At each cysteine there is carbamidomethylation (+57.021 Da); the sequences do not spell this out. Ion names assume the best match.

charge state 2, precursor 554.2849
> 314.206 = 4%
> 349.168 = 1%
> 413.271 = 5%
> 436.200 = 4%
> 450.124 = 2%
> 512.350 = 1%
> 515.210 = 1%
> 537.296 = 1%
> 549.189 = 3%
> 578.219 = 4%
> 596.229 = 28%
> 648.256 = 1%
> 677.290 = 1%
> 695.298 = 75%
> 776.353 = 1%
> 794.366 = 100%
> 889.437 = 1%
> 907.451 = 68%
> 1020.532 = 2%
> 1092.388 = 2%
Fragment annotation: 349.168 -> y3; 436.200 -> y4; 596.229 -> y5; 695.298 -> y6; 794.366 -> y7; 907.451 -> y8; 1020.532 -> y9; 314.206 -> b3; 413.271 -> b4; 578.219 -> y5-H2O; 677.290 -> y6-H2O; 776.353 -> y7-H2O; 889.437 -> y8-H2O; 450.124 -> int CSSD
Peptide candidates:
- SLIVVCSSDK (99%)
Mods: only the fixed ones
Theoretical neutral mass: 1106.5642 Da
Error: -8.0 ppm
Explained intensity: 97%
Bond coverage: 7 of 9
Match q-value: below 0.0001
Measured neutral mass: 1106.555 Da

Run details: The biological source of the sample is Periconia digitata. Protein digestion was performed with trypsin. These spectra were measured on timsTOF Pro.